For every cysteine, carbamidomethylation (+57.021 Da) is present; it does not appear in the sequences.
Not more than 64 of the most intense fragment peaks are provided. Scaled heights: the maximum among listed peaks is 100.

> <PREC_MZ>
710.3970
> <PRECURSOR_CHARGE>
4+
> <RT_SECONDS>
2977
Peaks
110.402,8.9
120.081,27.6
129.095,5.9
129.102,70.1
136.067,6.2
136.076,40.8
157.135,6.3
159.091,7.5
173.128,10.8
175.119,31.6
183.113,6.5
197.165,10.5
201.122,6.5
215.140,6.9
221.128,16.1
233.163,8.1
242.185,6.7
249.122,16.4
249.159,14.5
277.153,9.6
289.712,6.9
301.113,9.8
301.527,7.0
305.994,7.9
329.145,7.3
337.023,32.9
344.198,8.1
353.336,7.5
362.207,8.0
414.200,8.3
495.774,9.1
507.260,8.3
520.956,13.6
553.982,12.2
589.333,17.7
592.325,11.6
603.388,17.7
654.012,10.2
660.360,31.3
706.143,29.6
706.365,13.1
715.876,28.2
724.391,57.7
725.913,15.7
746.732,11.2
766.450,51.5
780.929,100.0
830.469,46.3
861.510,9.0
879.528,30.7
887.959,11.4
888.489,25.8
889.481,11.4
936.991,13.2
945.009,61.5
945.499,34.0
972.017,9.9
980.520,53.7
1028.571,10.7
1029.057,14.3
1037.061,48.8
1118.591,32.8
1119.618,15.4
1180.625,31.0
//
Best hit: KLTFLYLANDVIQNSKRKGPEFTR (confidence 0.99)
Theoretical neutral mass: 2837.5552 Da
Share of listed intensity explained: 68%
Bonds covered: 13 of 23
From protein: Regulation of nuclear pre-mRNA domain-containing protein 1B (RPRD1B, Q9NQG5)
Observed mass: 2837.559 Da
Order not fixed by the main ion series: K1-L2, T3-L5, N14-K16, R17-K18, G19-T23
Annotation: 120.081 is imm(F); 136.076 is imm(Y); 175.119 is y1; 215.140 is int. LT; 221.128 is int. TF-CO; 242.185 is b2; 249.122 is int. TF; 249.159 is int. LY-CO; 277.153 is int. LY; 301.113 is int. AND; 329.145 is int. NDV; 344.198 is int. LTF-H2O; 362.207 is int. LTF; 414.200 is int. LAND; 495.774 is y8++; 520.956 is y13+++; 553.982 is y14+++; 592.325 is y15+++; 603.388 is b5; 654.012 is y17+++; 660.360 is y11++; 706.143 is precursor-NH3++++; 706.365 is y6; 715.876 is y12-NH3++; 724.391 is y12++; 766.450 is b6; 780.929 is y13++; 830.469 is y14++; 861.510 is b7-H2O; 879.528 is b7; 945.009 is y16++; 972.017 is y17-NH3++; 980.520 is y17++; 1028.571 is y18-NH3++; 1037.061 is y18++; 1118.591 is y19++

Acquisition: Derived from Homo sapiens. Protein digestion was performed with trypsin. Fragmentation = HCD.